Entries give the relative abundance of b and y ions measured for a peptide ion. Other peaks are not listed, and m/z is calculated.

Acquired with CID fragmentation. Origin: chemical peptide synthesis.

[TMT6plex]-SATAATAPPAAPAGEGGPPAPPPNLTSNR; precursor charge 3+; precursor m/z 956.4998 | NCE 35
376.194   4 "y3"; 401.214   2 "y7^2+"; 449.741   6 "y8^2+"; 477.242   4 "y4"; 489.287   3 "b3"
498.267   76 "y9^2+"; 560.324   2 "b4"; 582.312   2 "y11^2+"; 590.326   3 "y5"; 631.361   57 "b5"
659.349   5 "y13^2+"; 687.860   10 "y14^2+"; 704.369   3 "y6"; 732.409   8 "b6"; 752.381   1 "y15^2+"
780.892   9 "y16^2+"; 801.421   11 "y7"; 803.446   85 "b7"; 864.937   37 "y18^2+"; 898.474   6 "y8"
900.499   11 "b8"; 935.974   9 "y20^2+"; 995.527   100 "y9"; 997.552   8 "b9"; 1033.027   58 "y22^2+"
1066.564   2 "y10"; 1068.589   13 "b10"; 1119.069   2 "y24^2+"; 1139.626   35 "b11"; 1163.617   5 "y11"
1260.670   8 "y12"; 1307.716   4 "b13"; 1317.691   3 "y13"; 1374.712   2 "y14"; 1493.780   5 "b15"
1550.801   3 "b16"; 1560.776   1 "y16"; 1607.823   20 "b17"; 1728.866   4 "y18"; 1872.965   20 "b20"

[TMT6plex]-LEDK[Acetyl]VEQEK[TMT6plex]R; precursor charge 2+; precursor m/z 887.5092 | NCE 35
343.254   5 "b1"; 459.764   1 "y5^2+"; 472.297   14 "b2"; 532.377   20 "y2"; 587.324   39 "b3"
594.351   25 "y7^2+"; 651.864   9 "y8^2+"; 661.419   3 "y3"; 716.386   5 "y9^2+"; 757.429   17 "b4"
789.478   13 "y4"; 800.453   19 "b9^2+"; 856.498   100 "b5"; 918.521   7 "y5"; 985.540   16 "b6"
1017.589   12 "y6"; 1113.599   5 "b7"; 1187.695   30 "y7"; 1242.641   20 "b8"; 1302.721   8 "y8"
1431.764   7 "y9"; 1599.899   11 "b9"

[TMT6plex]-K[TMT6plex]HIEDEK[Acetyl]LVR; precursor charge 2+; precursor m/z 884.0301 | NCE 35
274.187   1 "y2"; 387.271   1 "y3"; 541.324   17 "b5^2+"; 557.377   23 "y4"; 587.428   25 "b1"
605.845   4 "b6^2+"; 686.420   100 "y5"; 690.898   27 "b7^2+"; 724.487   12 "b2"; 747.440   29 "b8^2+"
796.974   18 "b9^2+"; 801.446   21 "y6"; 837.571   9 "b3"; 930.489   9 "y7"; 966.614   17 "b4"
1043.573   7 "y8"; 1081.641   95 "b5"; 1180.632   30 "y9"; 1210.683   11 "b6"; 1380.789   2 "b7"
1493.873   3 "b8"; 1592.941   11 "b9"

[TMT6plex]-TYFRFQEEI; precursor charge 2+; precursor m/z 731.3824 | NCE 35
331.218   7 "b1"; 399.229   12 "b4^2+"; 472.763   7 "b5^2+"; 494.281   10 "b2"; 536.792   17 "b6^2+"
566.277   5 "y8^2+"; 601.314   71 "b7^2+"; 641.350   12 "b3"; 665.314   100 "y5"; 797.451   7 "b4"
821.415   5 "y6"; 944.519   5 "b5"; 968.484   12 "y7"; 1072.578   5 "b6"; 1131.547   20 "y8"
1201.620   5 "b7"

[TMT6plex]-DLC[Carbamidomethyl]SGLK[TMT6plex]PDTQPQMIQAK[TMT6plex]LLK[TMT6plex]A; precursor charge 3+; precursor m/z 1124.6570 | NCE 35
337.244   1 "y4^2+"; 345.197   19 "b1"; 447.313   11 "y2"; 458.281   7 "b2"; 515.873   6 "y5^2+"
551.392   7 "y6^2+"; 560.397   8 "y3"; 615.421   36 "y7^2+"; 616.857   26 "b7^2+"; 618.312   10 "b3"
665.384   1 "b8^2+"; 671.963   7 "y8^2+"; 673.481   14 "y4"; 705.344   8 "b4"; 722.897   36 "b9^2+"
737.483   8 "y9^2+"; 762.365   7 "b5"; 773.421   11 "b10^2+"; 801.513   10 "y10^2+"; 837.450   32 "b11^2+"
850.039   62 "y11^2+"; 875.449   14 "b6"; 885.977   14 "b12^2+"; 914.068   12 "y12^2+"; 950.006   15 "b13^2+"
964.592   68 "y13^2+"; 1015.526   37 "b14^2+"; 1022.105   7 "y14^2+"; 1030.739   42 "y5"; 1070.632   100 "y15^2+"
1072.068   44 "b15^2+"; 1101.776   42 "y6"; 1136.098   6 "b16^2+"; 1171.616   8 "b17^2+"; 1229.835   15 "y7"
1232.707   53 "b7"; 1249.261   24 "y16^2+"; 1305.803   6 "y17^2+"; 1329.760   12 "b8"; 1334.314   10 "y18^2+"
1342.919   15 "y8"; 1350.245   22 "b18^2+"; 1377.830   18 "y19^2+"; 1406.787   15 "b19^2+"; 1444.787   39 "b9"
1457.845   12 "y20^2+"; 1463.329   14 "b20^2+"; 1473.959   12 "y9"; 1514.387   61 "y21^2+"; 1545.835   7 "b10"
1602.018   3 "y10"; 1673.893   15 "b11"; 1699.070   18 "y11"; 1770.946   3 "b12"; 1928.177   14 "y13"

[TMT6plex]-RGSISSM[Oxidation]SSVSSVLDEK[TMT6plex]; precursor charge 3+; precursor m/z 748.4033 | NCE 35
367.218   6 "y4^2+"; 376.276   26 "y1"; 482.758   3 "b7^2+"; 503.785   6 "y7^2+"; 505.318   56 "y2"
526.274   6 "b8^2+"; 530.325   3 "b3"; 569.790   26 "b9^2+"; 596.835   6 "y9^2+"; 619.324   26 "b10^2+"
620.345   74 "y3"; 640.351   9 "y10^2+"; 643.409   15 "b4"; 662.840   29 "b11^2+"; 706.356   44 "b12^2+"
730.441   59 "b5"; 733.429   100 "y4"; 755.890   21 "b13^2+"; 757.385   6 "y12^2+"; 800.901   3 "y13^2+"
812.432   41 "b14^2+"; 817.473   6 "b6"; 832.498   21 "y5"; 869.946   53 "b15^2+"; 900.959   3 "y15^2+"
919.530   26 "y6"; 934.467   21 "b16^2+"; 964.508   3 "b7"; 1006.562   41 "y7"; 1105.630   6 "y8"
1138.572   3 "b9"; 1237.641   3 "b10"

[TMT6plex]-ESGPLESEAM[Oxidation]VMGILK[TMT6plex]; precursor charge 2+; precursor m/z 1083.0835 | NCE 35
359.213   12 "b1"; 376.276   50 "y1"; 446.245   12 "b2"; 489.360   50 "y2"; 503.266   12 "b3"
602.444   25 "y3"; 659.465   100 "y4"; 713.403   38 "b5"; 790.506   62 "y5"; 842.446   88 "b6"
889.574   38 "y6"; 929.478   25 "b7"; 1036.610   25 "y7"; 1058.520   62 "b8"; 1107.647   12 "y8"
1129.557   38 "b9"; 1276.593   25 "b10"; 1323.721   38 "y10"; 1375.661   25 "b11"; 1506.702   62 "b12"
1563.723   25 "b13"; 1676.807   25 "b14"; 1789.891   25 "b15"

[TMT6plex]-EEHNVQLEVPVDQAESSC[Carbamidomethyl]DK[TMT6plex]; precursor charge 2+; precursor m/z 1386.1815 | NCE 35
488.255   4 "b2"; 625.314   7 "b3"; 651.333   3 "y3"; 738.365   5 "y4"; 739.357   16 "b4"
825.397   14 "y5"; 838.426   19 "b5"; 954.440   4 "y6"; 966.484   23 "b6"; 967.472   8 "y15^2+"
1025.477   7 "y7"; 1061.019   2 "b17^2+"; 1079.568   19 "b7"; 1141.034   2 "b18^2+"; 1142.557   2 "y18^2+"
1153.536   35 "y8"; 1198.547   2 "b19^2+"; 1207.079   1 "y19^2+"; 1208.611   55 "b8"; 1268.563   12 "y9"
1307.679   87 "b9"; 1367.631   4 "y10"; 1464.684   100 "y11"; 1503.800   5 "b11"; 1563.752   25 "y12"
1618.827   30 "b12"; 1692.795   10 "y13"; 1746.886   3 "b13"; 1805.879   9 "y14"; 1817.923   2 "b14"
1933.937   6 "y15"; 1946.966   5 "b15"

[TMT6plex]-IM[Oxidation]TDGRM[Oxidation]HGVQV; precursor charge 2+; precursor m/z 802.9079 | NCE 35
680.339   50 "b10^2+"; 706.364   100 "b4"; 744.368   75 "b11^2+"; 763.386   25 "b5"; 899.452   100 "y8"

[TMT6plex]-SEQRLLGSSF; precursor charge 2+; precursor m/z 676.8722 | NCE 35
253.118   5 "y2"; 317.202   9 "b1"; 397.172   2 "y4"; 422.248   5 "b5^2+"; 446.245   28 "b2"
478.790   14 "b6^2+"; 507.301   18 "b7^2+"; 510.256   4 "y5"; 518.775   3 "y9^2+"; 550.817   14 "b8^2+"
574.303   8 "b3"; 594.333   100 "b9^2+"; 623.340   6 "y6"; 730.405   4 "b4"; 779.441   5 "y7"
843.489   2 "b5"; 907.500   30 "y8"; 956.573   4 "b6"; 1013.594   3 "b7"; 1036.542   7 "y9"
1100.626   3 "b8"; 1187.658   1 "b9"

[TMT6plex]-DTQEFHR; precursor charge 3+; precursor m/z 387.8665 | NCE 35
156.593   8 "y2^2+"; 175.119   26 "y1"; 230.127   100 "y3^2+"; 294.648   9 "y4^2+"; 312.178   55 "y2"
345.197   46 "b1"; 409.201   19 "y6^2+"; 446.245   32 "b2"; 459.246   79 "y3"; 494.240   14 "b6^2+"
574.303   39 "b3"; 588.289   53 "y4"; 703.346   31 "b4"; 850.414   5 "b5"

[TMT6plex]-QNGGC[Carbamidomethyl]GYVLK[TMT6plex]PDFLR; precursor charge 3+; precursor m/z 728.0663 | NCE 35
358.229   5 "b1"; 435.271   38 "y3"; 472.272   4 "b2"; 502.808   2 "y6^2+"; 529.293   4 "b3"
550.298   2 "y4"; 559.350   8 "y7^2+"; 586.315   6 "b4"; 608.884   4 "y8^2+"; 647.351   22 "y5"
690.416   3 "y9^2+"; 746.345   4 "b5"; 768.424   55 "b10^2+"; 798.942   2 "y11^2+"; 803.367   9 "b6"
816.950   1 "b11^2+"; 827.453   2 "y12^2+"; 855.964   7 "y13^2+"; 874.464   100 "b12^2+"; 912.985   18 "y14^2+"
947.998   8 "b13^2+"; 966.430   9 "b7"; 1004.609   28 "y6"; 1065.499   6 "b8"; 1117.693   6 "y7"
1178.583   6 "b9"; 1216.761   2 "y8"; 1379.825   2 "y9"

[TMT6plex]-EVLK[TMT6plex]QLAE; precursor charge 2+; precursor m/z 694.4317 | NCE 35
359.213   15 "b1"; 458.281   11 "b2"; 460.240   1 "y4"; 464.815   19 "b4^2+"; 515.329   12 "y7^2+"
528.845   48 "b5^2+"; 571.365   30 "b3"; 585.387   100 "b6^2+"; 620.905   77 "b7^2+"; 817.498   12 "y5"
928.623   6 "b4"; 930.582   13 "y6"; 1029.651   13 "y7"